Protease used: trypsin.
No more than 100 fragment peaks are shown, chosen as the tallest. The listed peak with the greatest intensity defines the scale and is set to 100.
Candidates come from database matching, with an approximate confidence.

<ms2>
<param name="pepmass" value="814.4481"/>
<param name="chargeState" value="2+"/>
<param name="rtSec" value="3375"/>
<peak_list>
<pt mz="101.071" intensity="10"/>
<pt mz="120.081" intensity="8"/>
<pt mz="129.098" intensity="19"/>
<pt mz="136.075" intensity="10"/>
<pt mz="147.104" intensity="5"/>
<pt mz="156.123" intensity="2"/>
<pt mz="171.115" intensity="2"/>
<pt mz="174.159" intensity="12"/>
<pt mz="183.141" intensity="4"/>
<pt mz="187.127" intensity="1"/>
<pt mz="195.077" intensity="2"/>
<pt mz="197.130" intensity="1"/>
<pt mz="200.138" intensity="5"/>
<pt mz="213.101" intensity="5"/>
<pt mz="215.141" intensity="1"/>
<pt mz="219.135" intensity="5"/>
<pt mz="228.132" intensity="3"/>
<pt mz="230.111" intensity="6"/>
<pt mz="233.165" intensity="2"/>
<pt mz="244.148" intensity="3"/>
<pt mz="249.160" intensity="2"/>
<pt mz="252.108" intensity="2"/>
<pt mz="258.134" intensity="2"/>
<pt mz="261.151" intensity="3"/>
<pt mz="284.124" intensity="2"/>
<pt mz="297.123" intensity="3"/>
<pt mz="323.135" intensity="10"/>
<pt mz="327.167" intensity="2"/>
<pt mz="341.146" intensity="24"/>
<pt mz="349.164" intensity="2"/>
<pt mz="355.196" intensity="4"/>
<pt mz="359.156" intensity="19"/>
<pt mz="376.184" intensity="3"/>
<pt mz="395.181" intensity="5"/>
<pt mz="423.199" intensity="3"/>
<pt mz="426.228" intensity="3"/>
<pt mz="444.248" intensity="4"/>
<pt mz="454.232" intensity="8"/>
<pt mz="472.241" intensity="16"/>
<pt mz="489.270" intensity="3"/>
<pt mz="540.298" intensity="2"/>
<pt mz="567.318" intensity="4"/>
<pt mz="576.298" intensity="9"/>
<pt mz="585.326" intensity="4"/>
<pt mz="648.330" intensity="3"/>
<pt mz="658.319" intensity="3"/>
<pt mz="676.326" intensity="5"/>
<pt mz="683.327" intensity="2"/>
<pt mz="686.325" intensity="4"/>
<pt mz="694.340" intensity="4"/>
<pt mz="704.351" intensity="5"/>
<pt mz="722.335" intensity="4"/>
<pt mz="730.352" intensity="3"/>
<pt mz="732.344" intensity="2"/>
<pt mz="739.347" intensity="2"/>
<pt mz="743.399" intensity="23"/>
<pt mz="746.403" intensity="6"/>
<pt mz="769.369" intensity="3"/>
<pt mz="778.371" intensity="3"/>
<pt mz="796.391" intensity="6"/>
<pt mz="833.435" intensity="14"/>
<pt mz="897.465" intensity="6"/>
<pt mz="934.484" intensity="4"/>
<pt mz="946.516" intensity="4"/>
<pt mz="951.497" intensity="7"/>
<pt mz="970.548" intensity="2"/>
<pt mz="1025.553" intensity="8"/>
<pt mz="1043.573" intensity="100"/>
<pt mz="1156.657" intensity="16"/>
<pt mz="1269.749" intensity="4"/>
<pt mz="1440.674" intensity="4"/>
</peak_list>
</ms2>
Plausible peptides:
- ETQLLPISGLSLNDK - 0.99
Mods: none
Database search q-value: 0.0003
Order not shown by the fragments: E1-Q3, G9-L10, N13-K15
Peak labels: 376.184 [y3], 489.270 [y4], 576.298 [y5], 746.403 [y7], 833.435 [y8], 946.516 [y9], 1043.573 [y10], 1156.657 [y11], 1269.749 [y12], 359.156 [b3], 472.241 [b4], 585.326 [b5], 1025.553 [y10-18], 341.146 [b3-18], 454.232 [b4-18], 567.318 [b5-18], 444.248 [a4], 200.138 [LN-28 internal], 228.132 [LN internal], 230.111 [TQ internal], 355.196 [PISG internal], 101.071 [immonium Q]